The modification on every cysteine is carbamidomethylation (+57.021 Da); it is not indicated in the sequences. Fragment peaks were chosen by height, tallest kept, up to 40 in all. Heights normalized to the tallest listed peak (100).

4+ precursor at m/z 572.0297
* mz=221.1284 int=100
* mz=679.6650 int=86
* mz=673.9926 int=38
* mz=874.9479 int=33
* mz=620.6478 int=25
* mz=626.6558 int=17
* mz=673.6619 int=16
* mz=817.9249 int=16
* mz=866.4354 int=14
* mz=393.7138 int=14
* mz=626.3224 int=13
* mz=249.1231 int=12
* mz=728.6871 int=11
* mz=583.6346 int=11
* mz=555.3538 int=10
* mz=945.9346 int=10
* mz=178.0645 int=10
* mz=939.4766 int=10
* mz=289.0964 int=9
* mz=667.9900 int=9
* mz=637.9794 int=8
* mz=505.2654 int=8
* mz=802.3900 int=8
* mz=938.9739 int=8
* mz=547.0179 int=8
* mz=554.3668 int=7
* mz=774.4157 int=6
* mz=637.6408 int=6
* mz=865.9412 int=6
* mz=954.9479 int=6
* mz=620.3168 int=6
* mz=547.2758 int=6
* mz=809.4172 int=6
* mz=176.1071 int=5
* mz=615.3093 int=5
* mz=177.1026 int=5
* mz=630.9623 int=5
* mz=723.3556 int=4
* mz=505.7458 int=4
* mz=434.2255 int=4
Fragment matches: {"221.1284": "a2", "249.1231": "b2", "289.0964": "CQ internal", "434.2255": "y4", "547.2758": "y9++", "583.6346": "y15+++", "626.3224": "y16+++", "626.6558": "y16+++ 13C", "679.6650": "y17+++", "728.6871": "y18+++", "774.4157": "y13++", "809.4172": "y14-NH3++", "817.9249": "y14++", "865.9412": "y15-H2O++", "866.4354": "y15-NH3++", "874.9479": "y15++", "938.9739": "y16++", "939.4766": "y8-NH3"}
Best candidate: TFCQNSALNRHQRTHTGEK
Estimated confidence: 0.90
Modified residues: only the fixed ones | Elemental formula: C93H149N35O31S | Theoretical neutral mass: 2284.0879 Da | Explained intensity: 63% | Organism: Homo sapiens | Precursor neutral mass: 2284.090 Da | Order not fixed by the main ion series: A7-R10, H11-H15, T16-K19

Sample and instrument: Sampled organism(s): Homo sapiens. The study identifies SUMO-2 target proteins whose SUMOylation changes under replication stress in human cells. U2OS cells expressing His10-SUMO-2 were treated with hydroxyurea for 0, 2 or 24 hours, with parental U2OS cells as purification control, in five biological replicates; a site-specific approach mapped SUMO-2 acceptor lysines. Experimental condition: strain: U2OS; treatment: untreated; time: 0 h; extract: His10-SUMO-2 conjugate purification (denaturing). Digest: trypsin. Fragmentation was carried out by HCD.